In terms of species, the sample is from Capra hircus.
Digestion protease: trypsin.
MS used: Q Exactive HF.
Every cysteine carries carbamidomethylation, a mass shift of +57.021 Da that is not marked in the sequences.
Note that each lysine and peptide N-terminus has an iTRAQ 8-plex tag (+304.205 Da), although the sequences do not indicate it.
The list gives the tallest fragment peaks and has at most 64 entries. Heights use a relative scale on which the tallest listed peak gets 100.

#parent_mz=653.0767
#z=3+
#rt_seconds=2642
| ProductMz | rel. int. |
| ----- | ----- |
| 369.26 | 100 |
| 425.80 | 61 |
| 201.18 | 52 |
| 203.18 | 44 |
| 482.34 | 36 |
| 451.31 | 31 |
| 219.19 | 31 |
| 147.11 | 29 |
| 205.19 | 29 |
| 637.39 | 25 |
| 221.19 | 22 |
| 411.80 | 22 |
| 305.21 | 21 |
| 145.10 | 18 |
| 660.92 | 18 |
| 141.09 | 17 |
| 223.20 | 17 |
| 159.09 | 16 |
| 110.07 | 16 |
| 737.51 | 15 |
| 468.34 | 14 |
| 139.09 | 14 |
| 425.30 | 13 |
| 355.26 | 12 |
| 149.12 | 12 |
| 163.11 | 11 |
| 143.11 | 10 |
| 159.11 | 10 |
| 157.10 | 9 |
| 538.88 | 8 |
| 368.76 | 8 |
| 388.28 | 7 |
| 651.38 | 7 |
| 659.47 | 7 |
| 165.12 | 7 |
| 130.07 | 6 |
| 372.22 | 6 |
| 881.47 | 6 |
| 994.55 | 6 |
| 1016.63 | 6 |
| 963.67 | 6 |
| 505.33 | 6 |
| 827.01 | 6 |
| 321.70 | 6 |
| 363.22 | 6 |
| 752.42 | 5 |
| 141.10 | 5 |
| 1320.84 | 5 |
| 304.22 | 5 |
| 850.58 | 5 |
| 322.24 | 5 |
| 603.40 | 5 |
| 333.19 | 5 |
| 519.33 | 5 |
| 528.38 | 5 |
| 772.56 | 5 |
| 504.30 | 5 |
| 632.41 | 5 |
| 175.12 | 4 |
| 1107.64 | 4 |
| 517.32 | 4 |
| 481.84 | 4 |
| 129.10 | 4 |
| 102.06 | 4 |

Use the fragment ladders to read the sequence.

The precursor sits at m/z 653.0767 with charge 3+, so the neutral mass is 1956.208 Da.

y ladder as read from the C-terminus, with water plus a proton (19.018) as the base:
y1 451.31: +432.29 = K(+304.21)
y2 637.39: +186.08 = W
y3 752.42: +115.03 = D
y4 881.47: +129.05 = E
y5 994.55: +113.08 = L/I
y6 1107.64: +113.09 = L/I
Last y ion to whole peptide (MH+): 849.58 = a gap consistent with K(+304.21) + L/I, after taking off the terminal +304.21

The b-ion series, read from the N-terminus, with a start of 1.007 (one proton):
b1 737.51: +736.50 = K(+304.21) with the terminal +304.21
b2 850.58: +113.07 = L/I
b3 963.67: +113.09 = L/I
b ion 1320.84: +357.17 = an unassigned stretch
Remainder from the last b ion to MH+ minus water: 618.36 = a gap consistent with K(+304.21) + W

Match = KILIEDWK, mass (calc.) = 1956.218 Da. Telling L from I takes more than these masses.

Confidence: 99%
Peak labels:
- immonium E, 102.06
- immonium W, 159.09
- whole tag, 305.21
- b1++, 369.26
- b2++, 425.80
- y1, 451.31
- b3++, 482.34
- b4++, 538.88
- b5++, 603.40
- y2, 637.39
- b6++, 660.92
- b1, 737.51
- y3, 752.42
- b2, 850.58
- y4, 881.47
- b3, 963.67
- y5, 994.55
- y6, 1107.64
- b6, 1320.84